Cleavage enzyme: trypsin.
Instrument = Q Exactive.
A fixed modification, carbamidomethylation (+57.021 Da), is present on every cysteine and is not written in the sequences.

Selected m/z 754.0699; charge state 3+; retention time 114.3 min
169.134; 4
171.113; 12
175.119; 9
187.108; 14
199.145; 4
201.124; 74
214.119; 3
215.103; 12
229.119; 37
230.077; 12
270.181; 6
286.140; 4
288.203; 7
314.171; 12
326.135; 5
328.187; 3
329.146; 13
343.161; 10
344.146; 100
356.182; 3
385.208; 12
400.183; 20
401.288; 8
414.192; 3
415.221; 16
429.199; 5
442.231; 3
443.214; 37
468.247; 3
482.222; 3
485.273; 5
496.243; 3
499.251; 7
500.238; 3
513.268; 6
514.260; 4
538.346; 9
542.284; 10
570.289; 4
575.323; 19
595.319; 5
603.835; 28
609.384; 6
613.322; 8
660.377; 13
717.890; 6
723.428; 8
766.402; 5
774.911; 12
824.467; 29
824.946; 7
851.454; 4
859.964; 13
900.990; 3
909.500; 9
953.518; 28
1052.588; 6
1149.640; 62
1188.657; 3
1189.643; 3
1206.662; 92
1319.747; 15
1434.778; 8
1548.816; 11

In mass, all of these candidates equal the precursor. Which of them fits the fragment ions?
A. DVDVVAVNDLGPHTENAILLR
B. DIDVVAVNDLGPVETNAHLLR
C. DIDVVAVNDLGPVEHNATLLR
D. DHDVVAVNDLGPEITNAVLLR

(B)

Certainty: 99%
Fragment assignments: internal VA 171.113; y1 175.119; internal DV-CO 187.108; internal VV 199.145; a2 201.124; internal VN 214.119; internal DV 215.103; b2 229.119; internal ND 230.077; internal VVA 270.181; internal DLG 286.140; y2 288.203; internal DVV 314.171; b3-H2O 326.135; internal IDV 328.187; internal VND 329.146; internal NDL 343.161; b3 344.146; internal DVVA 385.208; internal AVND 400.183; y3 401.288; a4 415.221; internal VNDL 442.231; b4 443.214; y4 538.346; b5 542.284; y10^2+ 575.323; y11^2+ 603.835; y5 609.384; b6 613.322; y12^2+ 660.377; y13^2+ 717.890; y6 723.428; y14-NH3^2+ 766.402; y14^2+ 774.911; y7 824.467; y16-NH3^2+ 851.454; y16^2+ 859.964; y17-NH3^2+ 900.990; y17^2+ 909.500; y8 953.518; y9 1052.588; y10 1149.640; y11-H2O 1188.657; y11-NH3 1189.643; y11 1206.662; y12 1319.747; y13 1434.778; y14 1548.816